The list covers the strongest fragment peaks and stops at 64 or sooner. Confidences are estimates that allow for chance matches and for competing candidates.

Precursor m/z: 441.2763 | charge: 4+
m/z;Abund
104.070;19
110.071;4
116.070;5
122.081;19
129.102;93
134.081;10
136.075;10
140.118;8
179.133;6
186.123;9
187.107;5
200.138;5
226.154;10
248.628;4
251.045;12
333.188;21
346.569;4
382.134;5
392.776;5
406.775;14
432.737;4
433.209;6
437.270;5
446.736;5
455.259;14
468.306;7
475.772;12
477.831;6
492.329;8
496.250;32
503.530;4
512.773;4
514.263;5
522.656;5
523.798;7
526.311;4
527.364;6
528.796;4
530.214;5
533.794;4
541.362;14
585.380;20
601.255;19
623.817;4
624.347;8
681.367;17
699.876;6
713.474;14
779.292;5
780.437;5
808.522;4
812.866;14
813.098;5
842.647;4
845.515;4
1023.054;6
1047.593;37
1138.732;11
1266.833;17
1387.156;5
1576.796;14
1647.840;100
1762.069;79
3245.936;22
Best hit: AKRTKKVGIVGKYGTR
ID confidence: 98%
Formula: C78H140N26O20; Precursor error: +1.3 ppm; Bonds covered: 9 of 15; Precursor neutral mass: 1761.076 Da
Ions assigned:
333.188,y3
496.250,y4
248.628,y4++
624.347,y5
681.367,y6
780.437,y7
475.772,y9++
200.138,b2
585.380,b5
713.474,b6
406.775,b7++
541.362,b10++
1138.732,b11
1266.833,b12
1762.069,precursor
136.075,Imm-Y

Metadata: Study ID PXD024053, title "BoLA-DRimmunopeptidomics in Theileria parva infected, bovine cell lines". The biological source of the sample is Bos taurus. These peptides were analyzed without prior protease digestion.